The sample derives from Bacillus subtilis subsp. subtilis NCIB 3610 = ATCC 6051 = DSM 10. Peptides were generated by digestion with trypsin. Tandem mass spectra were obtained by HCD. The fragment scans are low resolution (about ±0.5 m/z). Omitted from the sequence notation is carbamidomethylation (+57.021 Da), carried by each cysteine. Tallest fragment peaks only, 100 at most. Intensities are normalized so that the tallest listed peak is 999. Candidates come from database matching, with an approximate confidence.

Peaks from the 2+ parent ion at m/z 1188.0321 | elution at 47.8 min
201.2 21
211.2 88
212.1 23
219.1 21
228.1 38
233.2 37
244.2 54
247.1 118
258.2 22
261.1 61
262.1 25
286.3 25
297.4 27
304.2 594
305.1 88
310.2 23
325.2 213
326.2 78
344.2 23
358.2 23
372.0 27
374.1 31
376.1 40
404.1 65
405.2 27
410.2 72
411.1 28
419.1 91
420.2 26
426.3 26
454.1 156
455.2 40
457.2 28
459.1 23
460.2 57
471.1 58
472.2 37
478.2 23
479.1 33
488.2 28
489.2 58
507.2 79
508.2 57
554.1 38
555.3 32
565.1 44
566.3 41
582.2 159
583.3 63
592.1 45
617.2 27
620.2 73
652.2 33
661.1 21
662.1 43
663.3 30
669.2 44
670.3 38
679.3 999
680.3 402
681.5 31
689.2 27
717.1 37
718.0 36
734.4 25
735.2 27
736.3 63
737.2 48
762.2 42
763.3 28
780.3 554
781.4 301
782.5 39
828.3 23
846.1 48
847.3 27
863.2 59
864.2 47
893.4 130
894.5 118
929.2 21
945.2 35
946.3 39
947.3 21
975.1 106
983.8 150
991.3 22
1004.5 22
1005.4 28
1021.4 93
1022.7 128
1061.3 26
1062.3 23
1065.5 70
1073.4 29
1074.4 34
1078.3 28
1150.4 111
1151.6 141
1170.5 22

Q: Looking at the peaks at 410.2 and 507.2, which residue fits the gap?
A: Subtraction gives 97.0, which matches the residue mass of proline (P) (97.1).

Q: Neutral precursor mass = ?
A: M = (m/z − 1.00728) × 2 = 2374.050 Da.

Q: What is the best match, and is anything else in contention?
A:
1. MDYPLNEQSFEQITPYDER (99%)

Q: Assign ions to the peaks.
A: 219.1 (a2) | 247.1 (b2) | 304.2 (y2) | 410.2 (b3) | 411.1 (b3 13C) | 419.1 (y3) | 420.2 (y3 13C) | 489.2 (b4-H2O) | 507.2 (b4) | 582.2 (y4) | 583.3 (y4 13C) | 620.2 (b5) | 679.3 (y5) | 680.3 (y5 13C) | 734.4 (b6) | 780.3 (y6) | 781.4 (y6 13C) | 863.2 (b7) | 893.4 (y7) | 983.8 (y16++) | 991.3 (b8) | 1004.5 (y8-NH3) | 1021.4 (y8) | 1078.3 (b9) | 1150.4 (y9)